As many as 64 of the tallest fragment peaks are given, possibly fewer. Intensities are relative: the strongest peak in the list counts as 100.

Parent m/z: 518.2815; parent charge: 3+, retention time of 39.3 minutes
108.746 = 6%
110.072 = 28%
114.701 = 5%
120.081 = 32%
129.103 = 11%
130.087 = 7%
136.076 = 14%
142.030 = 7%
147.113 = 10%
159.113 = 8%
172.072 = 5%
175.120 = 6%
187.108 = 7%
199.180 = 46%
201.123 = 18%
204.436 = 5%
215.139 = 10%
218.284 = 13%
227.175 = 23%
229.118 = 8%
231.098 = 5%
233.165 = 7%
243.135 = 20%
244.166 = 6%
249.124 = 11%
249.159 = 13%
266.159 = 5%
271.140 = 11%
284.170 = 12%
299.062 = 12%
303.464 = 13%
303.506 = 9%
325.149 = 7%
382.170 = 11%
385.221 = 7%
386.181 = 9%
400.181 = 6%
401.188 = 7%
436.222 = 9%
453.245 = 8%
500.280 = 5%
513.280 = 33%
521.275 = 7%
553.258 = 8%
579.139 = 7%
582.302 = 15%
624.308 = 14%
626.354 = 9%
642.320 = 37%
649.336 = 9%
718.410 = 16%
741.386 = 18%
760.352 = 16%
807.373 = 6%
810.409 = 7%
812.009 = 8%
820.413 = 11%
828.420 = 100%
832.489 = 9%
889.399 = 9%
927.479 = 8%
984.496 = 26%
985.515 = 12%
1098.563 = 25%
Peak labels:
110.07: immonium H
129.10: y1-H2O
130.09: y1-NH3
147.11: y1
159.11: internal VS-CO
172.07: internal NG
187.11: internal VS
199.18: a2
201.12: internal EV-CO
215.14: internal LE-CO
227.18: b2
229.12: internal EV
243.14: internal LE
266.16: y2-H2O
271.14: internal VNG
284.17: y2
385.22: y3
400.18: internal EVNG
513.28: y5
624.31: y6-H2O
626.35: b6
642.32: y6
741.39: y7
810.41: y8-H2O
828.42: y8
927.48: y9
984.50: y10
1098.56: y11
Call: ILEVNGVSVEGATHK [0.99]
PTMs: none
Chemical formula: C67H113N19O23
Theoretical neutral mass: 1551.8257 Da
Error: -1.9 ppm
Intensity explained: 59%
Cleavages seen: 11 of 14
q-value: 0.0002
Source protein: LD13361p (Snx27, Q9W486)
Organism: Drosophila melanogaster
Stretches of unproven order: E3-V4, G11-A12

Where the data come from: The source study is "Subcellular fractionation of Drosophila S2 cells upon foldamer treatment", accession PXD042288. Species sampled: Drosophila melanogaster. Experimental condition: material: cultured cells; medium: Schneider's Drosophila medium; time: 48 h. For digestion, trypsin was used. Fragmentation: HCD; instrument: Q Exactive HF.